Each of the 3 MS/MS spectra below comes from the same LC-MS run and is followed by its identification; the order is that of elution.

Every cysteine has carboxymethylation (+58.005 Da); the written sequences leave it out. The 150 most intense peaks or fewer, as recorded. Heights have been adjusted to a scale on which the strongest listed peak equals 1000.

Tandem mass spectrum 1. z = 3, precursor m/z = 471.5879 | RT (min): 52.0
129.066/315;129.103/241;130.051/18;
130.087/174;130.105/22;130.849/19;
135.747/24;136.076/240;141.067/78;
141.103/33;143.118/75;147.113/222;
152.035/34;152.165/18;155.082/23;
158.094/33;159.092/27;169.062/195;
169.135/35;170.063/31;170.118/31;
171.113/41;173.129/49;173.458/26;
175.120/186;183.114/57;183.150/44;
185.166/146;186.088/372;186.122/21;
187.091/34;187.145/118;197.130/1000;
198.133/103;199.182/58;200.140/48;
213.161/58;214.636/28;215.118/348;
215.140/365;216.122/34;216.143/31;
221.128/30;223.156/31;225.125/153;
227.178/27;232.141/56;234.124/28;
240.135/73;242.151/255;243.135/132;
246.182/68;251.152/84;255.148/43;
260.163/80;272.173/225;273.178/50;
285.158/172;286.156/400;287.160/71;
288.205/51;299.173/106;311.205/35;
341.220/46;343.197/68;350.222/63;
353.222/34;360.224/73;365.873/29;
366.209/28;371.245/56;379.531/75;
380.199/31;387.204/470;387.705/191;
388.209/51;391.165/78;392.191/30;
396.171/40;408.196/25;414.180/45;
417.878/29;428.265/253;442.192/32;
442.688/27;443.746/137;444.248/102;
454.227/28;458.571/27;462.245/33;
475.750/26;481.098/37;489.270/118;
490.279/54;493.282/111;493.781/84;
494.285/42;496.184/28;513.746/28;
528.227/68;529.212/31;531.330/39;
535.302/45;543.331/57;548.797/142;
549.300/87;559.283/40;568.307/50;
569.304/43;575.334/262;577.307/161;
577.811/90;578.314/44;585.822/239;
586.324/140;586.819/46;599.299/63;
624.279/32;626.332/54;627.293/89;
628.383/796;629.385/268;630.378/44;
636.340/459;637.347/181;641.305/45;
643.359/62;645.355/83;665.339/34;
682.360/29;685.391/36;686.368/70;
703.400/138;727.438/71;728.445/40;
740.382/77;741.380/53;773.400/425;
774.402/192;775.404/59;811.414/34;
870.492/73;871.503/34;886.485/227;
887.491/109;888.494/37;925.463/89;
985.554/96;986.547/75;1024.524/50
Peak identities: y1-H2O at 129.103; y1-NH3 at 130.087; y1-H2O isotope at 130.105; y1 at 147.113; a2 at 215.140; a2 isotope at 216.143; b2-H2O at 225.125; b2 at 243.135; y2 at 246.182; GQV internal at 285.158; IGQ internal at 299.173; QVL internal at 341.220; y3-NH3 at 343.197; VLH internal at 350.222; y3 at 360.224; y6 2+ at 387.204; y6 2+ isotope at 387.705; y6 2+ 2nd isotope at 388.209; FEN internal at 391.165; HFE-H2O internal at 396.171; HFE internal at 414.180; y7 2+ at 443.746; y7 2+ isotope at 444.248; y4 at 489.270; y8 2+ at 493.282; y8 2+ isotope at 493.781; y8 2+ 2nd isotope at 494.285; HFEN internal at 528.227; y9-NH3 2+ at 548.797; y9-NH3 2+ isotope at 549.300; y10-NH3 2+ at 577.307; y10-NH3 2+ isotope at 577.811; y10-NH3 2+ 2nd isotope at 578.314; y10 2+ at 585.822; y10 2+ isotope at 586.324; y5 at 636.340; y5 isotope at 637.347; y6 at 773.400; y6 isotope at 774.402; y6 2nd isotope at 775.404; y7 at 886.485; y7 isotope at 887.491; y7 2nd isotope at 888.494; y8 at 985.554
Candidate sequences:
1. EIGQVLHFENVK	0.99

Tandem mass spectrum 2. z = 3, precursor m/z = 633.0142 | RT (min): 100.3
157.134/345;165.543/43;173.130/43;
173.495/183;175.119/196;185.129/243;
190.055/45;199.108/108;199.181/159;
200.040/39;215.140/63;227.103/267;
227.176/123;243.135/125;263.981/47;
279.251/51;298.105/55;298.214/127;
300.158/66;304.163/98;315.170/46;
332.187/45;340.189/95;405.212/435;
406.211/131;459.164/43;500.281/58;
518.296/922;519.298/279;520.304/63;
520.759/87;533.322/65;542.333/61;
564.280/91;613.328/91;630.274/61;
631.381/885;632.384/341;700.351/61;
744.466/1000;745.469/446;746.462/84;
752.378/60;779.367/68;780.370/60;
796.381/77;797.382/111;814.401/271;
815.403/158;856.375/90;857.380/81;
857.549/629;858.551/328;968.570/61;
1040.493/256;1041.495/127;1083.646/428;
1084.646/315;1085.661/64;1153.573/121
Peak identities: a2 at 157.134; y1 at 175.119; b2 at 185.129; PE-CO internal at 199.108; LL-CO internal at 199.181; LT internal at 215.140; PE internal at 227.103; LL internal at 227.176; LE internal at 243.135; b3 at 298.214; LEG internal at 300.158; y2 at 304.163; PEI internal at 340.189; y3 at 405.212; y3 isotope at 406.211; y4-H2O at 500.281; y4 at 518.296; y4 isotope at 519.298; y4 2nd isotope at 520.304; y9-H2O 2+ at 533.322; b6 at 613.328; y5 at 631.381; y5 isotope at 632.384; b7 at 700.351; y6 at 744.466; y6 isotope at 745.469; b8-H2O at 796.381; b8 at 814.401; b8 isotope at 815.403; y7 at 857.549; y7 isotope at 858.551; b10 at 1040.493; b10 isotope at 1041.495; y9 at 1083.646; y9 isotope at 1084.646; b11 at 1153.573
Candidate sequences:
1. ALLEGESNPEILILTER	0.99

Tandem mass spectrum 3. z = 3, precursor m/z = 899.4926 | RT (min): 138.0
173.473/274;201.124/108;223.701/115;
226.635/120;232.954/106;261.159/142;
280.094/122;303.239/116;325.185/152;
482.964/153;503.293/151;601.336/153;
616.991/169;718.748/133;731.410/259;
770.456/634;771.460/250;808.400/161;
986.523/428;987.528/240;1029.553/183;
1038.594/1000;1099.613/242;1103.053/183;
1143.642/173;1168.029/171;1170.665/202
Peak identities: b2 at 261.159; y4 at 503.293; b6 at 731.410; y7 at 770.456; y7 isotope at 771.460; y9 at 986.523; y9 isotope at 987.528; b9 at 1029.553; y10 at 1099.613; y11 at 1170.665
Candidate sequences:
1. IFVEELLGQLQQQALSEPAVVQTR	0.90

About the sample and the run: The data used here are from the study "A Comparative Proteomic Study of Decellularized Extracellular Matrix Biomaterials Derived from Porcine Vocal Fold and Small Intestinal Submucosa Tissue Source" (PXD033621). The sample analysed here came from Sus scrofa. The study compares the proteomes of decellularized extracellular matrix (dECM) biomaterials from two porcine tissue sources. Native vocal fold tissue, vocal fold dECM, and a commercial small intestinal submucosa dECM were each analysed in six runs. Sample details: material: vocal fold; treatment: decellularized. Proteins were proteolysed with trypsin. Mass spectrometer used: Orbitrap Fusion.